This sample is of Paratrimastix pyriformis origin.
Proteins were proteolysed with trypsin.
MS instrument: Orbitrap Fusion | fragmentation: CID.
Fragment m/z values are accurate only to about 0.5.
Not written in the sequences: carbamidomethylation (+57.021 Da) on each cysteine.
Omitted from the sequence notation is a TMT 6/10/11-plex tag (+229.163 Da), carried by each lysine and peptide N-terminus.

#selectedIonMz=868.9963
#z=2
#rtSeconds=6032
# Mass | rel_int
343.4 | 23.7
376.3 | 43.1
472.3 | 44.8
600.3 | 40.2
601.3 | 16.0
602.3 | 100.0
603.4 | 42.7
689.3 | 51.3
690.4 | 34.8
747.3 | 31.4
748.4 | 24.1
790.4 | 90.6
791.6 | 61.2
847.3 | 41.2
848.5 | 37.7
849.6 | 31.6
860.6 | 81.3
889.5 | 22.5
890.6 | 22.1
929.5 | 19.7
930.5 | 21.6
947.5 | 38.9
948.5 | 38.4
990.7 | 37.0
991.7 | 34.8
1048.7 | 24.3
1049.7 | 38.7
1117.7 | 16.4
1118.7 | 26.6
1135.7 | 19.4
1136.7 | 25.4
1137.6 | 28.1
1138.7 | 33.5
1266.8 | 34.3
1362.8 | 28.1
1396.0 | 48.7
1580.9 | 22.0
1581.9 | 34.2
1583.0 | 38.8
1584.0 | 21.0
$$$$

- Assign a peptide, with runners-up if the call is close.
  IEQFTVTSPEK (prob. 99%)

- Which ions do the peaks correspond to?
  m/z 343.4: b1+
m/z 376.3: y1+
m/z 472.3: b2+
m/z 600.3: b3+
m/z 601.3: b3+ iso1
m/z 602.3: y3+
m/z 603.4: y3+ iso1
m/z 689.3: y4+
m/z 747.3: b4+
m/z 790.4: y5+
m/z 889.5: y6+
m/z 929.5: b6-H2O+
m/z 930.5: b6-NH3+
m/z 947.5: b6+
m/z 990.7: y7+
m/z 1048.7: b7+
m/z 1117.7: b8-H2O+
m/z 1118.7: b8-NH3+
m/z 1135.7: b8+
m/z 1137.6: y8+

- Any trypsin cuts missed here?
  There are none.

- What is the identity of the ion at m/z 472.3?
  m/z: 472.3 | Ion: b2+ | Description: the first 2 residues (IE), charge 1+

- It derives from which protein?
  serine--tRNA ligase (PAPYR_8621, A0ABQ8UAB9), residues 316 to 326.

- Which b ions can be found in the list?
  b1, b2, b3, b4, b6, b7 and b8.